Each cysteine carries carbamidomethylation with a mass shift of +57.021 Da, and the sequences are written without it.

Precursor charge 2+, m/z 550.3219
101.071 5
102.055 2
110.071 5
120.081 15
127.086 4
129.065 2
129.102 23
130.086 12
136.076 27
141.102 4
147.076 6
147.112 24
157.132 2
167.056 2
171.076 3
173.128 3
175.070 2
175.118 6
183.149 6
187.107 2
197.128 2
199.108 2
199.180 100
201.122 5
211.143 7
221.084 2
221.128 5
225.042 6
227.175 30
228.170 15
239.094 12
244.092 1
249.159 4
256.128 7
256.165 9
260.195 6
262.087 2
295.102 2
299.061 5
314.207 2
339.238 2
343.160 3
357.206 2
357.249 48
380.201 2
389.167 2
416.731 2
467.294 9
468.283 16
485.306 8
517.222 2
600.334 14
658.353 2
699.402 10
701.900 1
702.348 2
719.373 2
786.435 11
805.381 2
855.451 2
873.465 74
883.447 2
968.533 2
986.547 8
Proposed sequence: LLSSVDQPLK (confidence 99%)
Modifications: none | Theoretical neutral mass: 1098.6285 Da | Mass error: +0.7 ppm | Species: Homo sapiens | Measured neutral mass: 1098.629 Da
Peak assignments: immonium Q at 101.071 | y_1-H2O at 129.102 | y_1-NH3 at 130.086 | SS-CO internal at 147.076 | y_1 at 147.112 | LS-CO internal at 173.128 | SS internal at 175.070 | PL-CO internal at 183.149 | SV internal at 187.107 | a_2 at 199.180 | LS internal at 201.122 | PL internal at 211.143 | b_2 at 227.175 | DQ internal at 244.092 | y_2 at 260.195 | b_3 at 314.207 | y_3-H2O at 339.238 | VDQ internal at 343.160 | y_3 at 357.249 | SSVD internal at 389.167 | y_4-H2O at 467.294 | y_4-NH3 at 468.283 | y_4 at 485.306 | y_5 at 600.334 | y_6 at 699.402 | y_7 at 786.435 | y_8-H2O at 855.451 | y_8 at 873.465 | y_9-H2O at 968.533 | y_9 at 986.547

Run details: The sample was sourced from Homo sapiens. Sample conditions: run type: fraction series; strain: MHCC97H; material: cells; health: hepatocellular carcinoma; method: Q Exactive, data-dependent LC-MS/MS. Acquired with HCD fragmentation.